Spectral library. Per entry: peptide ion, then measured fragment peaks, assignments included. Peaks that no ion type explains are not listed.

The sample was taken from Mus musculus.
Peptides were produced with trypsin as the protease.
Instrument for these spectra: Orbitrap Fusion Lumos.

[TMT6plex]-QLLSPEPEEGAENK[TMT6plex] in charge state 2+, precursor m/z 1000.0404
1415.685 -- 21 y11+
1328.651 -- 35 y10+
1102.556 -- 55 y8+
897.520 -- 13 b6+
876.462 -- 16 y6+
747.419 -- 28 y5+
690.400 -- 9 y4+
671.429 -- 57 b4+
619.360 -- 11 y3+
584.397 -- 82 b3+
556.401 -- 15 a3+
490.318 -- 31 y2+
471.312 -- 59 b2+
443.318 -- 16 a2+
376.275 -- 16 y1+
358.228 -- 93 b1+
356.146 -- 9 internal-EPE
330.233 -- 22 a1+
230.170 -- 100 whole tag
227.102 -- 9 internal-PE
How sure: 0.99

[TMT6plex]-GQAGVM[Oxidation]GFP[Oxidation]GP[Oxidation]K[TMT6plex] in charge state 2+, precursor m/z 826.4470
1102.608 -- 6 y9-CH4SO+
993.498 -- 7 b8+
946.519 -- 12 y7-CH4SO+
929.504 -- 24 b8-CH4SO+
863.480 -- 9 y6+
846.438 -- 6 b7+
806.461 -- 8 y5+
794.449 -- 100 prec-CH4SO++
782.438 -- 14 b7-CH4SO+
725.411 -- 7 b6-CH4SO+
659.393 -- 55 y4+
642.378 -- 24 b5+
624.372 -- 8 b5-H2O+
614.383 -- 40 a5+
546.345 -- 7 y3+
543.308 -- 17 b4+
489.324 -- 5 y2+
486.288 -- 14 b3+
458.292 -- 6 a3+
415.250 -- 21 b2+
387.256 -- 7 a2+
287.191 -- 9 b1+
230.170 -- 67 whole tag
120.081 -- 6 imm. F
How sure: 0.90